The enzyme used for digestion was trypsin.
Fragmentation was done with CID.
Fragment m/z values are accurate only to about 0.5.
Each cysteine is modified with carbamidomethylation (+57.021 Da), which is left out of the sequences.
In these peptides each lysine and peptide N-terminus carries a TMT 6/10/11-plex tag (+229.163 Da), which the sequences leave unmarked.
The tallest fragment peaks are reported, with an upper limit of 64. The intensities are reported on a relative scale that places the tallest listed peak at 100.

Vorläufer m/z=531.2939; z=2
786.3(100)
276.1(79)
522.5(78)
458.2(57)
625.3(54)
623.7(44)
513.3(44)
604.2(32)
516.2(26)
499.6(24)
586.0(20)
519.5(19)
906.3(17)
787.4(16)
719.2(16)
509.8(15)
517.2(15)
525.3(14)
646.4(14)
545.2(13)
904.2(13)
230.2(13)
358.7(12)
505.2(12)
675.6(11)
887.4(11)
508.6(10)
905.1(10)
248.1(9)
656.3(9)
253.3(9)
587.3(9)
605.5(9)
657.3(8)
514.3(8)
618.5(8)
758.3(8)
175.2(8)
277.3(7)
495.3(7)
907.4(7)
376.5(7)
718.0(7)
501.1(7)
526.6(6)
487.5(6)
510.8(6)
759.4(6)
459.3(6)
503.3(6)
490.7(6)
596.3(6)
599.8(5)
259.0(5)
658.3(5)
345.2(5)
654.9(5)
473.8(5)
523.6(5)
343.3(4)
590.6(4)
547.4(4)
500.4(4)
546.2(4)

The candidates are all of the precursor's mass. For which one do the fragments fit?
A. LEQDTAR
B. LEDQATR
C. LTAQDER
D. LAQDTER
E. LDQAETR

Best fit: E

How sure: 95%
Peak annotations: {"y2": 276.1, "y5": 604.2, "y6": 719.2, "b1": 343.3, "b2": 458.2, "b5": 786.3, "b6": 887.4, "y2-NH3": 259.0, "parent-H2O++": 522.5, "b2 13C": 459.3, "b5 13C": 787.4}